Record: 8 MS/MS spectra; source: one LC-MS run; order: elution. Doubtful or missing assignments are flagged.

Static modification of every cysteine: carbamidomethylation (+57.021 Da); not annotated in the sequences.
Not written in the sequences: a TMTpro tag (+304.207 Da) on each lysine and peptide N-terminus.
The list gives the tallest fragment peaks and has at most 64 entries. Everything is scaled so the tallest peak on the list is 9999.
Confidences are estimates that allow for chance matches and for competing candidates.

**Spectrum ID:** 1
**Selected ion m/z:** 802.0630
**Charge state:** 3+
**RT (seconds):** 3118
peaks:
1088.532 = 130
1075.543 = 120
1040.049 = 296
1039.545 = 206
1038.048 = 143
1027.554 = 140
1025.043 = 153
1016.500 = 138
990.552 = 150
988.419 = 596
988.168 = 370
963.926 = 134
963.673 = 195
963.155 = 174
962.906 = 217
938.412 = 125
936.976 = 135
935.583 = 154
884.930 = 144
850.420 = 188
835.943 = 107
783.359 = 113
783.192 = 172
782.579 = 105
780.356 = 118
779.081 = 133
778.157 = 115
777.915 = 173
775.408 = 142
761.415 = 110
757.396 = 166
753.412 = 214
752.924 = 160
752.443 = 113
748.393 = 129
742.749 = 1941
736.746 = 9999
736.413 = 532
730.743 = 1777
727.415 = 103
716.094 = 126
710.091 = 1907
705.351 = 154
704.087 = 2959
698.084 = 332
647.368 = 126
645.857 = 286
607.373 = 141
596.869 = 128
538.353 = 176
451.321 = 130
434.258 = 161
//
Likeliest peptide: EKS(+79.97)TRS(+79.97)IES(+79.97)SK
Estimated confidence: 0.80
Close rivals: EKST(+79.97)RS(+79.97)IES(+79.97)SK, probability 0.10
Annotated peaks for the leading candidate:
451.321	y1+ +K
538.353	y2+ +S
705.351	y3+ +S(+79.97)
434.258	b1+ +E
645.857	b5++
850.420	b8++ +S(+79.97)IE
607.373	y3-H3PO4+
736.413	y4-H3PO4+
1016.500	y6-H3PO4+
936.976	y10-H3PO4++
935.583	b3-H3PO4+
596.869	b5-H3PO4++
884.930	b9-H3PO4++

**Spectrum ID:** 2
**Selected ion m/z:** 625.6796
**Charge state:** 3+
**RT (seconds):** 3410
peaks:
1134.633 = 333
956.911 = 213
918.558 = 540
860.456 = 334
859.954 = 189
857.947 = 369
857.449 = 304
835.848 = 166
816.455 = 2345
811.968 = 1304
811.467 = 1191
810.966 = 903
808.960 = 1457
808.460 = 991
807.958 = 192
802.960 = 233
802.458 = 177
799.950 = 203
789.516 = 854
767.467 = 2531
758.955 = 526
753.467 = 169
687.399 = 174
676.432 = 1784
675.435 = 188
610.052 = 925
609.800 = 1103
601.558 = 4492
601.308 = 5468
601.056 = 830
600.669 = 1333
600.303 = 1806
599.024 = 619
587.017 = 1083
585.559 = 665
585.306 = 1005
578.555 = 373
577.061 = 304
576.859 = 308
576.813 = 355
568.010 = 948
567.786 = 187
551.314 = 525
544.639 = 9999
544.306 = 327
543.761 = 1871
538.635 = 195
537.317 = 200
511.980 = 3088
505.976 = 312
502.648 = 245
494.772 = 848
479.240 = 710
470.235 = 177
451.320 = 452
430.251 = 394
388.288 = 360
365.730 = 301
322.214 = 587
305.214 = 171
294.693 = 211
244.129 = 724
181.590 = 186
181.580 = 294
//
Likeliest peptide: RLS(+79.97)SEEIKPAG
Estimated confidence: 0.98
Close rivals: none
Annotated peaks:
244.129	y3+ +PAG
676.432	y4+ +K
789.516	y5+ +I
918.558	y6+ +E
1134.633	y8+ +SE
479.240	b5++
543.761	b6++ +E
600.303	b7++ +I
816.455	b8++ +K
322.214	b3-H3PO4++
365.730	b4-H3PO4++
430.251	b5-H3PO4++
470.235	b5-H2O++
494.772	b6-H3PO4++
551.314	b7-H3PO4++
767.467	b8-H3PO4++
675.435	internal-EIK
305.214	tag ion

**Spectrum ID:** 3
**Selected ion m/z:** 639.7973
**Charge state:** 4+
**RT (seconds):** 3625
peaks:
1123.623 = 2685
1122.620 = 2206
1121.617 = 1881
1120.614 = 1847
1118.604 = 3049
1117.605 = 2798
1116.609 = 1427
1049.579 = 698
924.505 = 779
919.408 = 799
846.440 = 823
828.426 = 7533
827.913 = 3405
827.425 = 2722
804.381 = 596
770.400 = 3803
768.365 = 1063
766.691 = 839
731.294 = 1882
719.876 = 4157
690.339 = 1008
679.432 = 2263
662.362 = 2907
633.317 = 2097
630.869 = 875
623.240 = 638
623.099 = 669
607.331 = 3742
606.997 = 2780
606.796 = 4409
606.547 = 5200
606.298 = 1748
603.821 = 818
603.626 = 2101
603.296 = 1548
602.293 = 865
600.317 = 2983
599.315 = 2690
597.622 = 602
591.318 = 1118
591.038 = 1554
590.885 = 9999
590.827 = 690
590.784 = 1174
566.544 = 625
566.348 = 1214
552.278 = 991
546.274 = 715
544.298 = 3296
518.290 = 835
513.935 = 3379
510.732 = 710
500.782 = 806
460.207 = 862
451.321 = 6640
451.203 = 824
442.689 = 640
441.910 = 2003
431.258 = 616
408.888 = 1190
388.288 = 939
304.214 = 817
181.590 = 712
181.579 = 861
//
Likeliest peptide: GS(+79.97)SDGNDTDVHSMFDRK
Estimated confidence: 0.75
Close rivals: GSS(+79.97)DGNDTDVHSMFDRK, probability 0.20
Annotated peaks for the leading candidate:
451.321	y1+ +K
304.214	y2++ +R
500.782	y5++ +MFD
544.298	y6++ +S
408.888	y7+++ +H
662.362	y8++ +V
441.910	y8+++
719.876	y9++ +D
770.400	y10++ +T
513.935	y10+++
827.913	y11++ +D
552.278	y11+++
731.294	b4+
603.821	y7-H2O++
431.258	b2-H3PO4+
518.290	b3-H3PO4+
633.317	b4-H3PO4+
690.339	b5-H3PO4+
804.381	b6-H3PO4+
919.408	b7-H3PO4+

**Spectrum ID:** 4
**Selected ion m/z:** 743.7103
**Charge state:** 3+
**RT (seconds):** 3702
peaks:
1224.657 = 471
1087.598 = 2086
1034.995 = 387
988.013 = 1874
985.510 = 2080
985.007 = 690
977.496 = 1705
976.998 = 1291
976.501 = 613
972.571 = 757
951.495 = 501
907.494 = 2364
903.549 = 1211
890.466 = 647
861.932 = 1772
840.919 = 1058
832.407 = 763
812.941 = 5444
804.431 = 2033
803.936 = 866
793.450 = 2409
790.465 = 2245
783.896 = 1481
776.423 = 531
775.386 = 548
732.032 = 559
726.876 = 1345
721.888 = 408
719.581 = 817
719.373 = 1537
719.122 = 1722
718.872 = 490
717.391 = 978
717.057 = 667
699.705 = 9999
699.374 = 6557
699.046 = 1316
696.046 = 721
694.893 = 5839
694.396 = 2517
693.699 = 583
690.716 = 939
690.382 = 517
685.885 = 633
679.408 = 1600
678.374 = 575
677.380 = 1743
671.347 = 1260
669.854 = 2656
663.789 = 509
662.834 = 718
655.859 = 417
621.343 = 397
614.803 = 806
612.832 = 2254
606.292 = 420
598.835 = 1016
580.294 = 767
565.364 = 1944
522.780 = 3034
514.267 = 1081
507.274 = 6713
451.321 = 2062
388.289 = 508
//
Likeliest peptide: SHPTIDN(+0.98)DHNNNNK
Estimated confidence: 0.85
Close rivals: SHPTIDNDHNNNNK as its M+1 isotope, probability 0.10
Annotated peaks for the leading candidate:
451.321	y1+ +K
565.364	y2+ +N
679.408	y3+ +N
793.450	y4+ +N
907.494	y5+ +N
522.780	y6++ +H
580.294	y7++ +D
776.423	y4-NH3+
890.466	y5-NH3+
514.267	y6-NH3++

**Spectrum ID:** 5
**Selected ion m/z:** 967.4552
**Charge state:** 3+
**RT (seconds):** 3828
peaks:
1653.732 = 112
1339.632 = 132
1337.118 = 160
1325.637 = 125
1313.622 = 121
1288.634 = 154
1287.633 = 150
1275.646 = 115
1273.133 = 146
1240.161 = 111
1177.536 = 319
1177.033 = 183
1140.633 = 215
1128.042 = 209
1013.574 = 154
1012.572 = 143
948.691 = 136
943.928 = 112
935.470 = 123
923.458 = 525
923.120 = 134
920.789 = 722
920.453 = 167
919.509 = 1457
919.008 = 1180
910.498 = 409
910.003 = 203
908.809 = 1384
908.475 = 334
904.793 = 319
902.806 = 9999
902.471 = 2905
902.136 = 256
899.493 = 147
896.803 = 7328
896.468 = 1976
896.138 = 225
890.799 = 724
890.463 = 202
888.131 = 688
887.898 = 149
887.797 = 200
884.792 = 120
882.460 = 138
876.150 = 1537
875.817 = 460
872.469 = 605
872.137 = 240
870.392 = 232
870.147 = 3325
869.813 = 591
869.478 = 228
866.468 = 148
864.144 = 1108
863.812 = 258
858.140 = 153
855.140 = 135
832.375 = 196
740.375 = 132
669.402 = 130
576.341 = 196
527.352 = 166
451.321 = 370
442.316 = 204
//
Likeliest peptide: NIHTEIQS(+79.97)CS(+79.97)DTS(+79.97)KK
Estimated confidence: 0.45
Close rivals: NIHTEIQS(+79.97)CS(+79.97)DT(+79.97)SKK, probability 0.35
Annotated peaks for the leading candidate:
451.321	y1+ +K
442.316	y2++ +K
576.341	y4++ +TS(+79.97)
669.402	b3+ +NIH
899.493	b5+ +TE
1012.572	b6+ +I
1140.633	b7+ +Q
527.352	y4-H3PO4++
882.460	b5-NH3+
1013.574	b6+ isotope

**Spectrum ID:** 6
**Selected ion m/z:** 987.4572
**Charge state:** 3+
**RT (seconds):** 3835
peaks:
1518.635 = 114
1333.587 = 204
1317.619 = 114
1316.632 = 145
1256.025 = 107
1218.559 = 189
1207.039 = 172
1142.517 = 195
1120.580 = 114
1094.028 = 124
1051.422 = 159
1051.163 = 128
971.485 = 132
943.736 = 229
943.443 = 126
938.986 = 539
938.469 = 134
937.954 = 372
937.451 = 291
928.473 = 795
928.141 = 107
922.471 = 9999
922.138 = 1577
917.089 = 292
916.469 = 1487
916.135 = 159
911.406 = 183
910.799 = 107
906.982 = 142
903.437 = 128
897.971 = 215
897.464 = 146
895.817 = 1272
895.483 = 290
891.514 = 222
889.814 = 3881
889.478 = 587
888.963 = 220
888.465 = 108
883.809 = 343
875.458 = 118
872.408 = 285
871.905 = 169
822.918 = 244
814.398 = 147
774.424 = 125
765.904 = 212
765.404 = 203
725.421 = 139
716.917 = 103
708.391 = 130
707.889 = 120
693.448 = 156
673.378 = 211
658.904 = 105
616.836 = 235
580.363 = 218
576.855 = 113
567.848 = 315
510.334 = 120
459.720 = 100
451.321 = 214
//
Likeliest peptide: RKGS(+79.97)DIS(+79.97)DDNDES(+79.97)IEK
Estimated confidence: 0.90
Close rivals: none
Annotated peaks:
451.321	y1+ +K
580.363	y2+ +E
693.448	y3+ +I
1218.559	y7+
1333.587	y8+ +D
616.836	b5++
673.378	b6++ +I
814.398	b8++ +S(+79.97)D
871.905	b9++ +D
891.514	y5-H3PO4+
971.485	y5-H2O+
1120.580	y7-H3PO4+
510.334	b4-H3PO4++
567.848	b5-H3PO4++
707.889	b7-H3PO4++
765.404	b8-H3PO4++
822.918	b9-H3PO4++
937.451	b11-H3PO4++
708.391	b7-H3PO4++ isotope
765.904	b8-H3PO4++ isotope
872.408	b9++ isotope
937.954	b11-H3PO4++ isotope

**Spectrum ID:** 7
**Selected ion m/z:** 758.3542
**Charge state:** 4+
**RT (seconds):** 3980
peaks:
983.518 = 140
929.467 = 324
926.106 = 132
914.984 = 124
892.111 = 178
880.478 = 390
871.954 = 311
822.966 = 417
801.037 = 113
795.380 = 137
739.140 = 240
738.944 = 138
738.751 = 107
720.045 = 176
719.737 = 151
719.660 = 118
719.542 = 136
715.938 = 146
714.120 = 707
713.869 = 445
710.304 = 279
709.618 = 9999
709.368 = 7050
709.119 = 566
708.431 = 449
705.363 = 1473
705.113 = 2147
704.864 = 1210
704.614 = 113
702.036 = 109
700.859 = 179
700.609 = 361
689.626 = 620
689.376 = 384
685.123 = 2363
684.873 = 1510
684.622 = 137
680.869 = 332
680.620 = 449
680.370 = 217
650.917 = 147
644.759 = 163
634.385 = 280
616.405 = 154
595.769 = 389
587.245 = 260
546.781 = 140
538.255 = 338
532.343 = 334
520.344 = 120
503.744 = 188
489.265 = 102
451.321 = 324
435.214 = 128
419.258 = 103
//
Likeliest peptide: NIPGIKS(+79.97)DNDDS(+79.97)HHNS(+79.97)K
Estimated confidence: 0.90
Close rivals: none
Annotated peaks:
451.321	y1+ +K
435.214	y4++ +HNS(+79.97)
503.744	y5++ +H
587.245	y6++ +S(+79.97)
644.759	y7++ +D
419.258	b1+ +N
532.343	b2+ +I
616.405	b6++
871.954	b10++
929.467	b11++ +D
520.344	y2-H3PO4+
634.385	y3-H3PO4+
538.255	y6-H3PO4++
595.769	y7-H3PO4++
710.304	y9-H3PO4++
650.917	b7-H3PO4++
708.431	b8-H3PO4++
822.966	b10-H3PO4++
880.478	b11-H3PO4++

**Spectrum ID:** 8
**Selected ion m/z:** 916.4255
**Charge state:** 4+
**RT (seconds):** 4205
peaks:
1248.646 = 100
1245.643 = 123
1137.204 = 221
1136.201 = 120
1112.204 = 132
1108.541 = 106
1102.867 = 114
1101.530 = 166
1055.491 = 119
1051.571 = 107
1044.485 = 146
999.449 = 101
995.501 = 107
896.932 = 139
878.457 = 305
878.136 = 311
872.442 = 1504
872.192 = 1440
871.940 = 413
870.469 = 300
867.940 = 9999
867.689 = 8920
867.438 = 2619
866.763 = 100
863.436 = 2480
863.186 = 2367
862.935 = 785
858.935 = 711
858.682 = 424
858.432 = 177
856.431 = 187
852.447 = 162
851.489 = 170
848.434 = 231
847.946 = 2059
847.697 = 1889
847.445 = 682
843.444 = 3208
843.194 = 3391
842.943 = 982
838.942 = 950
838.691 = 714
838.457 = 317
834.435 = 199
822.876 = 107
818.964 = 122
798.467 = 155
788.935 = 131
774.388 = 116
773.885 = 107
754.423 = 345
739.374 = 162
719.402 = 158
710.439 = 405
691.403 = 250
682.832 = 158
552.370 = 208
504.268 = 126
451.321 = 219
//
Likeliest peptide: REEETKGS(+79.97)S(+79.97)VFS(+79.97)INNEHCGTTK
Estimated confidence: 0.75
Close rivals: REEET(+79.97)KGSS(+79.97)VFS(+79.97)INNEHCGTTK, probability 0.10
Annotated peaks for the leading candidate:
451.321	y1+ +K
552.370	y2+ +T
710.439	y4+ +GT
870.469	y5+ +C
504.268	y6++ +H
682.832	y9++ +NNE
739.374	y10++ +I
822.876	y11++ +S(+79.97)
719.402	b3+ +REE
691.403	b6++ +ETK
773.885	y11-H3PO4++
754.423	b8-H3PO4++
1044.485	b12-H3PO4++
774.388	y11-H3PO4++ isotope

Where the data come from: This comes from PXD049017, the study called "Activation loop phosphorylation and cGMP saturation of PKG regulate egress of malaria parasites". The sample analysed here came from Plasmodium falciparum 3D7. Recorded for this sample: strain: 3D7; material: schizonts; treatment: compound 2 for 2 h then washout for 15 min; extract: phosphopeptides (SMOAC TiO2 and Fe-NTA), high pH reversed-phase fraction; tmt mix: PKG-GFP control, pkg T695A and pkg T695E lines (rapamycin treated), 3 biological x 2 technical replicates; fraction: 4. For digestion, trypsin was used. Measured on Orbitrap Eclipse (CID).